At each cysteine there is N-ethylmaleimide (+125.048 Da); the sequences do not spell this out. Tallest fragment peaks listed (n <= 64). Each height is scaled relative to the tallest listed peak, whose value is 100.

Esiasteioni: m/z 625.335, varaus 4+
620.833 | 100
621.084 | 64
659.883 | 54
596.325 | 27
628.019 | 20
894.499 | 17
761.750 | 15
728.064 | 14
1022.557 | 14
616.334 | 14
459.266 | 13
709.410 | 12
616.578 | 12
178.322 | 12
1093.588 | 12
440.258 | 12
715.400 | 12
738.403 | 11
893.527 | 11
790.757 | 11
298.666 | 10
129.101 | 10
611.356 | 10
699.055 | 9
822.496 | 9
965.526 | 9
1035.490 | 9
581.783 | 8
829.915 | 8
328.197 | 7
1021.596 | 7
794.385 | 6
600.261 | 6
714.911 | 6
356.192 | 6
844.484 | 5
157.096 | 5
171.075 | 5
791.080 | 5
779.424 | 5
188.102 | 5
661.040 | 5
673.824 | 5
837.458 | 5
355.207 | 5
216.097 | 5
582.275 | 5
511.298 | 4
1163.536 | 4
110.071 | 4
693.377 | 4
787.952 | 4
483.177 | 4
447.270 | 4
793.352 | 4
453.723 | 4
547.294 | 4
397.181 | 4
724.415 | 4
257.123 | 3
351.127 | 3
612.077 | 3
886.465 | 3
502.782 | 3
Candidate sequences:
1. QSTSNVGHLQQPSIQALIHGLNR [secure]
Formula: C106H176N36O34
Calculated mass: 2497.3150 Da
Matched intensity: 75%
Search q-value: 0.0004
Precursor neutral mass: 2497.311 Da
Fragment annotation:
620.833 | 100 precursor-18^4+
621.084 | 64 precursor-17^4+
659.883 | 54 y12^2+
596.325 | 27 y5
628.019 | 20 y17^3+
894.499 | 17 ?
761.750 | 15 y21^3+
728.064 | 14 y20^3+
1022.557 | 14 ?
616.334 | 14 ?
459.266 | 13 y4
709.410 | 12 y6
616.578 | 12 ?
178.322 | 12 ?
1093.588 | 12 ?
440.258 | 12 y12^3+
715.400 | 12 y13-17^2+
738.403 | 11 ?
893.527 | 11 y8
790.757 | 11 y22^3+
298.666 | 10 y5^2+
129.101 | 10 ?
611.356 | 10 y11^2+
699.055 | 9 y19^3+
822.496 | 9 y7
965.526 | 9 ?
1035.490 | 9 b10-17
581.783 | 8 b11-18^2+
829.915 | 8 b16-18^2+
328.197 | 7 ?
1021.596 | 7 y9
794.385 | 6 ?
600.261 | 6 b6-17
714.911 | 6 y13-18^2+
356.192 | 6 ?
844.484 | 5 y15^2+
157.096 | 5 ?
171.075 | 5 ?
791.080 | 5 ?
779.424 | 5 y14-17^2+
188.102 | 5 a2
661.040 | 5 y18^3+
673.824 | 5 b13-18^2+
837.458 | 5 ?
355.207 | 5 y6^2+
216.097 | 5 b2
582.275 | 5 b11-17^2+
511.298 | 4 y9^2+
1163.536 | 4 b11-17
110.071 | 4 imm(H)
693.377 | 4 ?
787.952 | 4 ?
483.177 | 4 ?
447.270 | 4 y8^2+
793.352 | 4 b8-18
453.723 | 4 b9-18^2+
547.294 | 4 ?
397.181 | 4 b8-18^2+
724.415 | 4 ?
257.123 | 3 QQ internal
351.127 | 3 ?
612.077 | 3 ?
886.465 | 3 b17-18^2+
502.782 | 3 y9-17^2+
Likely interfering peptide: GVAGAGVLSLYDK (2+), giving b2 157.096, b5 356.192, y6 738.403, y9 965.526, y10 1022.557, y11 1093.588

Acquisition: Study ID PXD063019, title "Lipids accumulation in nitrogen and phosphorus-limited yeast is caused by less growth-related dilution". The study covers Yarrowia lipolytica and Rhodotorula toruloides. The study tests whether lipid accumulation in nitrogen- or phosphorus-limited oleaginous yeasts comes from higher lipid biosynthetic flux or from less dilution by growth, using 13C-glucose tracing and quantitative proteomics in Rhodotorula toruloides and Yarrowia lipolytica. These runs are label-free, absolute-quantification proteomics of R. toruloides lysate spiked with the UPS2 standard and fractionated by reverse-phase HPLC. Experimental condition: strain: IFO0880; material: cells; method: label-free data-dependent acquisition, Orbitrap Fusion Lumos. The digestion used trypsin. Fragment ions were generated by HCD.